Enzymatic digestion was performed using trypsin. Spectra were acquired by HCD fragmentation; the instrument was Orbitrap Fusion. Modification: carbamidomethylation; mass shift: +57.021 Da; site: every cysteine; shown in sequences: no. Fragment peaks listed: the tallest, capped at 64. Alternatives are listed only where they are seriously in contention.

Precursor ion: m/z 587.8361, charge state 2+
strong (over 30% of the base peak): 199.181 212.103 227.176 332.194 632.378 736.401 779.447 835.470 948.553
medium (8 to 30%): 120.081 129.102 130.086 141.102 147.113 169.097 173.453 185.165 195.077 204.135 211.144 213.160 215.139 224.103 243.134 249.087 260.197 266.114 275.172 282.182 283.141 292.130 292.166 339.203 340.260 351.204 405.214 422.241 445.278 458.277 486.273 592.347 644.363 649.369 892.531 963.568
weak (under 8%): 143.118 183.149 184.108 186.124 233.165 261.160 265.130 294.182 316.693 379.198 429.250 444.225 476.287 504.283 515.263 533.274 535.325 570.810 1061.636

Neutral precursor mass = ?
Neutral mass = 2 × (m/z − 1.00728) = 1173.658 Da.

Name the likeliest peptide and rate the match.
NPALFPLAGFK
Conf.: almost certain

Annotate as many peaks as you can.
m/z 147.113: y1 +K
m/z 294.182: y2 +F
m/z 351.204: y3 +G
m/z 422.241: y4 +A
m/z 535.325: y5 +L
m/z 632.378: y6 +P
m/z 316.693: y6^2
m/z 779.447: y7 +F
m/z 892.531: y8 +L
m/z 963.568: y9 +A
m/z 212.103: b2 +NP
m/z 283.141: b3 +A
m/z 129.102: y1-H2O
m/z 130.086: y1-NH3
m/z 405.214: y4-NH3
m/z 195.077: b2-NH3
m/z 265.130: b3-H2O
m/z 266.114: b3-NH3
m/z 379.198: b4-NH3
m/z 736.401: b7-NH3
m/z 184.108: a2
m/z 282.182: int PAL
m/z 339.203: int PLAG
m/z 429.250: int PALF
m/z 486.273: int PLAGF
m/z 120.081: imm(F)

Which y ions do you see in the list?
y1, y2, y3, y4, y5, y6, y7, y8 and y9.

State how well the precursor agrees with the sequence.
m/z calculated: 587.8346. Resulting error: +2.6 ppm.

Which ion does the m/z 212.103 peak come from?
m/z 212.103, ion b2, the first 2 residues (NP), charge 1+.